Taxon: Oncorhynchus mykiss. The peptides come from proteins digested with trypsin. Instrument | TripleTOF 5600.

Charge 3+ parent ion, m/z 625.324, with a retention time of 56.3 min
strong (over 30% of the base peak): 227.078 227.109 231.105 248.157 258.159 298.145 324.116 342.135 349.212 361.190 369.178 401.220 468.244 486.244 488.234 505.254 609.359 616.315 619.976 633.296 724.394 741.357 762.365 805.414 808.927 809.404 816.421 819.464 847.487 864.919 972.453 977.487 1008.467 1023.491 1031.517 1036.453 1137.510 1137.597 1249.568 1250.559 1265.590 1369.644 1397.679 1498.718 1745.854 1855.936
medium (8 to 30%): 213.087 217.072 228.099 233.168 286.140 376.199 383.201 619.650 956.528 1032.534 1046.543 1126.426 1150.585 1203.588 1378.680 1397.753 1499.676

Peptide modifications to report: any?
Negative.

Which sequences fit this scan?
KETERETYLDLFTTK (very high, 99%)

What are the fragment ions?
y6	724.39
y14	1745.85
y12-NH3	1498.72
b10++	633.30
y2	248.16
y3	349.21
y13++	808.93
y5	609.36
y7-H2O	819.46
y14-NH3++	864.92
b4	488.23
b10	1265.59
b11	1378.68
b9	1150.59
precursor-NH3+++	619.65

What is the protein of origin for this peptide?
KH domain-containing, RNA-binding, signal transduction-associated protein 1 (A0A8C7UFZ4), residues 56 to 70 (shared; other genes: 1).

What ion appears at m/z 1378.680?
Ion: b11. m/z: 1378.680. Corresponds to the first 11 residues (KETERETYLDL), charge 1+.